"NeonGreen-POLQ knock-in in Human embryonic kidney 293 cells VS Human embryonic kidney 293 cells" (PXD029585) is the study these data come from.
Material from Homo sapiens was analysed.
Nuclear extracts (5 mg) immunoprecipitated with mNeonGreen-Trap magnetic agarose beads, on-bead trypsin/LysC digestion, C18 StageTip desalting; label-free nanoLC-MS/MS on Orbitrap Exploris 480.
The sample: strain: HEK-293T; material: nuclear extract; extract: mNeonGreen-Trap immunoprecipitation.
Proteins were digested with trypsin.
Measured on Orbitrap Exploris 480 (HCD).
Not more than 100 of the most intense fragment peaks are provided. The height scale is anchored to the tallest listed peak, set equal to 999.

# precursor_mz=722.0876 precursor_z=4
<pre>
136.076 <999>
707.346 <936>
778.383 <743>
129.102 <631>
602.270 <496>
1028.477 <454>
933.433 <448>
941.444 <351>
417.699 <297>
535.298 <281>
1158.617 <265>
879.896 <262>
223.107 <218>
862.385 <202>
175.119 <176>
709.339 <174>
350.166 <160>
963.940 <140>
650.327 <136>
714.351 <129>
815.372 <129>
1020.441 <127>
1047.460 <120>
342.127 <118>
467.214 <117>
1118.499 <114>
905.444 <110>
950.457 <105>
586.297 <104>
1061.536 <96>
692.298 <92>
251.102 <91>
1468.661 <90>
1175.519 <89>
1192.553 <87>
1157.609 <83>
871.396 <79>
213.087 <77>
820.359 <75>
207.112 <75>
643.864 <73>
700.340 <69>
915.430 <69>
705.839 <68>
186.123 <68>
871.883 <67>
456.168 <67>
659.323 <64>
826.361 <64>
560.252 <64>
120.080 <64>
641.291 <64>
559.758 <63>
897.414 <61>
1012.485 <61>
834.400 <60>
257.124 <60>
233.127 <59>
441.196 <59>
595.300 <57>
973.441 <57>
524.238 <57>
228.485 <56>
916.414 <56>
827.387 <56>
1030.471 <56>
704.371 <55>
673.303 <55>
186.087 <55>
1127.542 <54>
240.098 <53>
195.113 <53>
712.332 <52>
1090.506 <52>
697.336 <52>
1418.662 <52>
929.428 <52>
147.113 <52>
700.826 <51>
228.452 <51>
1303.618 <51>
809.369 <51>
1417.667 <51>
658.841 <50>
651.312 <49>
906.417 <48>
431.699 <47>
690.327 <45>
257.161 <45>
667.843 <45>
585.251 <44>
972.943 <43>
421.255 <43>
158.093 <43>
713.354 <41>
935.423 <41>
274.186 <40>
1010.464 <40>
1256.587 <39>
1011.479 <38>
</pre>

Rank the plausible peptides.
AMRENPYANAGKNPDEVSYAGDNFVR [99%]

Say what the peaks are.
immonium F	120.080
immonium Y	136.076
y1-NH3	158.093
y1	175.119
internal-AN	186.087
internal-GK	186.123
internal-PD	213.087
internal-SY-CO	223.107
internal-SY	251.102
internal-ANA	257.124
y2-NH3	257.161
y2	274.186
internal-PDE	342.127
b6 2+	350.166
y3	421.255
b7 2+	431.699
internal-PDEV	441.196
internal-NPDE	456.168
b8 2+	467.214
b9 2+	524.238
y4	535.298
b10 2+	559.758
b5	602.270
y5	650.327
y6-NH3	690.327
b13-NH3 2+	700.826
y6	707.346
b13 2+	709.339
y7	778.383
b15 2+	815.372
b7	862.385
b16 2+	879.896
b17 2+	929.428
b8	933.433
y8	941.444
b18-H2O 2+	963.940
b18 2+	972.943
b18 2+ 13C	973.441
y9-H2O	1010.464
y19 2+	1012.485
y9	1028.477
b9	1047.460
a10	1090.506
b10	1118.499
y10	1127.542
b11	1175.519
y11	1256.587
b12	1303.618
b13	1417.667
b13 13C	1418.662
y13	1468.661